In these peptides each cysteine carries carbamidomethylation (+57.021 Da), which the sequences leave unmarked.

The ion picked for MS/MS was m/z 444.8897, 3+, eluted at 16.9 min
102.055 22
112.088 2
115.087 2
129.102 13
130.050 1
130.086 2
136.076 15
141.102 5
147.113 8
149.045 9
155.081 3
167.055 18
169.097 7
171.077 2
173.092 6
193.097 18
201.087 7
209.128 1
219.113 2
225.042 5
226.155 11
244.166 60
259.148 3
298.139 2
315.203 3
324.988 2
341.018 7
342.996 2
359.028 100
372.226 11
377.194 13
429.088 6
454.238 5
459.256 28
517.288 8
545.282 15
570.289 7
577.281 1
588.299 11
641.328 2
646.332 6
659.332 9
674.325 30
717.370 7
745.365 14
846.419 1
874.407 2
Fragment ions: y1 +K at 147.11, y2 +P at 244.17, y3 +A at 315.20, y4 +G at 372.23, y5 +S at 459.26, y6 +E at 588.30, y7 +A at 659.33, b3 +GYR at 377.19, b5 +PA at 545.28, b6 +E at 674.33, b7 +A at 745.37, b8 +E at 874.41, y1-H2O at 129.10, y1-NH3 at 130.09, y2-H2O at 226.16, y6-H2O at 570.29, y7-H2O at 641.33, a2 at 193.10, a5 at 517.29, a6 at 646.33, a7 at 717.37, int(PA-CO) at 141.10, int(PA) at 169.10, int(AE-CO) at 173.09, int(AE) at 201.09, int(PAE) at 298.14, int(RPAE) at 454.24, immonium E at 102.06, immonium R-NH3 at 112.09, immonium Y at 136.08
Proposed peptide: GYRPAEAESGAPK
Probability correct: 0.99
Other candidates: none
Theoretical neutral mass: 1331.6470 Da | Precursor mass error: +0.2 ppm | Explained intensity: 68% | Bonds covered: 9 of 12

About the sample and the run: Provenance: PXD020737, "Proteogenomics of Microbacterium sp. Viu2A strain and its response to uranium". Sampled organism(s): Microbacterium sp. The sample: strain: Viu2A. Proteolytic enzyme: trypsin. These spectra were measured on Q Exactive HF.